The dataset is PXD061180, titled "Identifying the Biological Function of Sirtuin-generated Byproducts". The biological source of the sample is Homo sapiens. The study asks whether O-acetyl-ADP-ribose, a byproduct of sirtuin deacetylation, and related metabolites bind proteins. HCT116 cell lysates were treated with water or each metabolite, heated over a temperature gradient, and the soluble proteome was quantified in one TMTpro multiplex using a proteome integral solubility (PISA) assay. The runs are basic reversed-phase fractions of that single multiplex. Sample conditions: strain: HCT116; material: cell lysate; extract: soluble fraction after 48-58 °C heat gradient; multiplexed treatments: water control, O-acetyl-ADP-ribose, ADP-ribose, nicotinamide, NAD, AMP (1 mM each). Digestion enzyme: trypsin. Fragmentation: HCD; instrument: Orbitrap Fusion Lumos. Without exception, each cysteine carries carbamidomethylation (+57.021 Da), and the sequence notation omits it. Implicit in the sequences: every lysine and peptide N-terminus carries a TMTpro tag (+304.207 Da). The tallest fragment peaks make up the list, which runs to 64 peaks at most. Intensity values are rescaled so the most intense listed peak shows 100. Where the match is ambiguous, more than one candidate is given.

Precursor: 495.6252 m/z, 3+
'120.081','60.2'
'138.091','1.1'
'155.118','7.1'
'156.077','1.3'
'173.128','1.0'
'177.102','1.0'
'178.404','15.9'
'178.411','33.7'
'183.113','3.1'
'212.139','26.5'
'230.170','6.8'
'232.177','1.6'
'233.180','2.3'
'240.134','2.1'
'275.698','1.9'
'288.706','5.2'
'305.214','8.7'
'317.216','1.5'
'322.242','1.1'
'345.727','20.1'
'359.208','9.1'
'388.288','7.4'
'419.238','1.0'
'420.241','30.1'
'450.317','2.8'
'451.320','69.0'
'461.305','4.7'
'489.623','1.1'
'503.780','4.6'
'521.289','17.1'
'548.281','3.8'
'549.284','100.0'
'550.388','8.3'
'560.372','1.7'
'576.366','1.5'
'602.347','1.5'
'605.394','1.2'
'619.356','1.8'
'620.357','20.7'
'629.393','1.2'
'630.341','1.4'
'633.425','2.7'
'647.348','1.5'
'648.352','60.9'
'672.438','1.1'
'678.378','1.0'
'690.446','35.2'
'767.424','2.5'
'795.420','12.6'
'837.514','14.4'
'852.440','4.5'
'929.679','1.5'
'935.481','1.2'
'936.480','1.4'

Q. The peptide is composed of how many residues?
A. 8 residues.

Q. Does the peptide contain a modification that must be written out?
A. Yes. Mods: dehydration on T6.

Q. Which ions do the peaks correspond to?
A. 451.32 = y1 +K, 550.39 = y2 +V, 275.70 = y2++, 633.43 = y3 +T[Dehydrated], 317.22 = y3++, 690.45 = y4 +G, 345.73 = y4++, 837.51 = y5 +F, 420.24 = b1 +D, 549.28 = b2 +E, 648.35 = b3 +V, 795.42 = b4 +F, 852.44 = b5 +G, 935.48 = b6 +T[Dehydrated], 672.44 = y4-H2O, 630.34 = b3-H2O, 521.29 = a2, 620.36 = a3, 767.42 = a4, 489.62 = prec-H2O+++, 155.12 = int. T[Dehydrated]V-CO, 183.11 = int. T[Dehydrated]V, 240.13 = int. GT[Dehydrated]V, 120.08 = Imm-F, 305.21 = cleaved tag, 936.48 = b6 isotope

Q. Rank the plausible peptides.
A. DEVFGT[Dehydrated]VK (confidence 90%)

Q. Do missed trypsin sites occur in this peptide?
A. Zero.